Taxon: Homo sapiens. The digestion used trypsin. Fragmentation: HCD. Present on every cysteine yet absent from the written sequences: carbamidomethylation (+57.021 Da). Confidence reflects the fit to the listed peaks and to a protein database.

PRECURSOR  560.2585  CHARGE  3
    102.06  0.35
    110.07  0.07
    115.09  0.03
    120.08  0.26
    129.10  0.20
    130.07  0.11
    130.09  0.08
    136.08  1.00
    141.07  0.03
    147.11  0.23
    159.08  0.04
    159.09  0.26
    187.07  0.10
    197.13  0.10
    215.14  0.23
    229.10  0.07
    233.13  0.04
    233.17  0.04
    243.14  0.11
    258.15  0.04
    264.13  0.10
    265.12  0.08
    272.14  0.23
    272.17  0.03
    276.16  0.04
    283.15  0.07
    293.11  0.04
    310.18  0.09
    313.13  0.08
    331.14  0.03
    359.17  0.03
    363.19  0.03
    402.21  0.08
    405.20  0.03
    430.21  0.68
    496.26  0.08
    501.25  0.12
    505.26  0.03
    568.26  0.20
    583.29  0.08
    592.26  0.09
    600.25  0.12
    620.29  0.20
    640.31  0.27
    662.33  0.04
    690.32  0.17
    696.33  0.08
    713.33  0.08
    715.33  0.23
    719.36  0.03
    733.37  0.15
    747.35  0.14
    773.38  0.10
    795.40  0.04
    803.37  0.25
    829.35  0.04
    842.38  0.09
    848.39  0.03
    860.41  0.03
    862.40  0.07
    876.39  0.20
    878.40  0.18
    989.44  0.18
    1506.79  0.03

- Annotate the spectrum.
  [(147.11, "y1 +K"), (310.18, "y2 +Y"), (496.26, "y3 +W"), (583.29, "y4 +S"), (640.31, "y5 +G"), (803.37, "y6 +Y"), (989.44, "y8 +GE"), (272.14, "b2 +RD"), (359.17, "b3 +S"), (430.21, "b4 +A"), (264.13, "b5++ +P"), (690.32, "b6 +Y"), (747.35, "b7 +G"), (876.39, "b8 +E"), (592.26, "b11++ +YGS"), (129.10, "y1-H2O"), (130.09, "y1-NH3"), (283.15, "y4-H2O++"), (402.21, "a4"), (662.33, "a6"), (848.39, "a8"), (141.07, "internal-SA-H2O"), (159.08, "internal-SA"), (187.07, "internal-GE"), (265.12, "internal-EY-CO"), (293.11, "internal-EY"), (313.13, "internal-GSW-H2O"), (331.14, "internal-GSW"), (102.06, "immonium E"), (136.08, "immonium Y"), (159.09, "immonium W")]

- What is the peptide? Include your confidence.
  RDSAPYGEYGSWYK - 99%

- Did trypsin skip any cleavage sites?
  Total missed: 1 (after R1).

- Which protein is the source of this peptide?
  Kinesin light chain 2 (KLC2, Q9H0B6), residues 426 to 439.